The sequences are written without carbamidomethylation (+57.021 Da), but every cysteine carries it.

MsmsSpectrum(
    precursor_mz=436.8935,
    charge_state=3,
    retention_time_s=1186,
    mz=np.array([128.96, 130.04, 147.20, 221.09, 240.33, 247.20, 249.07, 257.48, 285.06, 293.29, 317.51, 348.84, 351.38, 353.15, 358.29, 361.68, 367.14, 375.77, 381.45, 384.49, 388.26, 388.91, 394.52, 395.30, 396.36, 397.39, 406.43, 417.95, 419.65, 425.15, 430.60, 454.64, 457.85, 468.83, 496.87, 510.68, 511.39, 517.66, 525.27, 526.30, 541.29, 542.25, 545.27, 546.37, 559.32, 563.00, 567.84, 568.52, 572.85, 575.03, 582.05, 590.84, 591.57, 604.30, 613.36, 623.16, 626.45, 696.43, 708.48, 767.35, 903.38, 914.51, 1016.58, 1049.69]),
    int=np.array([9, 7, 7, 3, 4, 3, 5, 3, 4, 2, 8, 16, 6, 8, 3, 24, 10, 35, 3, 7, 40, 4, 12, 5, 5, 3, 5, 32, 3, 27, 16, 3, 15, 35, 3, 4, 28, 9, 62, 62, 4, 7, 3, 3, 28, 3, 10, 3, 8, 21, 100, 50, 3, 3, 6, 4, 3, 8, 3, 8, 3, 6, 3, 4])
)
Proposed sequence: GAEHFAHEGLLK [0.99]
Precursor error: -2.7 ppm
Residues whose order the peaks leave open: E8-G9
Peak assignments: 147.20 [y1] | 559.32 [y5] | 696.43 [y6] | 348.84 [y6^2] | 767.35 [y7] | 914.51 [y8] | 457.85 [y8^2] | 526.30 [y9^2] | 590.84 [y10^2] | 394.52 [y10^3] | 626.45 [y11^2] | 417.95 [y11^3] | 128.96 [b2] | 613.36 [b6] | 375.77 [b7^2] | 468.83 [b9^2] | 525.27 [b10^2] | 582.05 [b11^2] | 388.26 [b11^3] | 541.29 [y5-18] | 517.66 [y9-18^2 or y9-17^2]

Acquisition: Species in the dataset: Acetobacterium wieringae and Anaerotignum neopropionicum DSM 3847. Recorded for this sample: strain: Acetobacterium wieringae strain JM + Anaerotignum neopropionicum DSM 3847; material: cell pellet; treatment: carbon monoxide with 20 mM acetate; medium: basal medium with 1 mM formate, 0.1 g/L yeast extract, 20 mM acetate, CO/N2/CO2 (50:30:20) headspace; time: day 15; extract: SDS lysate, in-gel trypsin digest; fraction: gel slice 2. For digestion, trypsin was used. Instrument: LTQ Orbitrap (fragmentation by CID). Expect fragment mass errors of up to 0.5 m/z.